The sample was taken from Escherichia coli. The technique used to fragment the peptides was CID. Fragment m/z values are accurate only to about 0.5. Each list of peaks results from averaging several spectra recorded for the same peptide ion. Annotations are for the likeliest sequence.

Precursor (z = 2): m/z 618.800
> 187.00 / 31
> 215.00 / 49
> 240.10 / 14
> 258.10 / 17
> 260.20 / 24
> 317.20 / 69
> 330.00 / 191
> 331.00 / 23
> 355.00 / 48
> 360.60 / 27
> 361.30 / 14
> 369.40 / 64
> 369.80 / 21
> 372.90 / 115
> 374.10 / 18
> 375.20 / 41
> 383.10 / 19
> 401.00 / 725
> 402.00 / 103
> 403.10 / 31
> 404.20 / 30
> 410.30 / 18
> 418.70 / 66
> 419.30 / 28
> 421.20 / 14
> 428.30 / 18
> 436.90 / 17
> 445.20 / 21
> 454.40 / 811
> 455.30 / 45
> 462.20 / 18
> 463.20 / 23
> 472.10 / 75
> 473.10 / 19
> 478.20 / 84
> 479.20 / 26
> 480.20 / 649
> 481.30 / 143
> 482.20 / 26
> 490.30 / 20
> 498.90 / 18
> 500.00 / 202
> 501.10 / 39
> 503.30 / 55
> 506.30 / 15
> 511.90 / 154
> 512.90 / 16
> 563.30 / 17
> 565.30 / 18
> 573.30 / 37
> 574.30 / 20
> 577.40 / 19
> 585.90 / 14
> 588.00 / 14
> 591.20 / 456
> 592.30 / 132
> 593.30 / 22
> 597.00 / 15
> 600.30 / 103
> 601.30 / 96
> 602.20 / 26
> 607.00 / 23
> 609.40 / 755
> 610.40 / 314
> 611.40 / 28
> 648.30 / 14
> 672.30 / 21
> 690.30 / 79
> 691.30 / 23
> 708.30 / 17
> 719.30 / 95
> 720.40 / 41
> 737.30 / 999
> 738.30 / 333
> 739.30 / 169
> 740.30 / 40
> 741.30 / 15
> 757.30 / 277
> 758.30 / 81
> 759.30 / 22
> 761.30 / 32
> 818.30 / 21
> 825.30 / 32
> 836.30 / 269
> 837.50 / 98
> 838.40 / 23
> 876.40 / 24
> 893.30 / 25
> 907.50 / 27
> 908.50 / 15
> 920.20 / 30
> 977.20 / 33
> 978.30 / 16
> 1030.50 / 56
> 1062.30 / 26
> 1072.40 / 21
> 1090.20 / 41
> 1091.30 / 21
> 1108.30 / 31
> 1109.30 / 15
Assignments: 260.20 y2 | 317.20 y3 | 480.20 y4 | 609.40 y5 | 737.30 y6 | 836.30 y7 | 907.50 y8 | 454.40 y8 2+ | 511.90 y9 2+ | 215.00 b2 | 330.00 b3 | 401.00 b4 | 500.00 b5 | 757.30 b7 | 920.20 b8 | 977.20 b9 | 463.20 y4-NH3 | 719.30 y6-H2O | 818.30 y7-H2O | 1072.40 b10-H2O | 187.00 a2 | 372.90 a4 | 472.10 a5 | 402.00 b4 isotope | 481.30 y4 isotope | 501.10 b5 isotope | 610.40 y5 isotope | 738.30 y6 isotope | 758.30 b7 isotope | 908.50 y8 isotope | 978.30 b9 isotope
Candidate: C[Pyro-carbamidomethyl]ADAVKEYGIK (confident)
Mods: cyclised carbamidomethylation on C1
Matched intensity: 71%
Bond coverage: 8 of 10
Organism: Escherichia coli
Residues the ladder does not order: C1-A2, I10-K11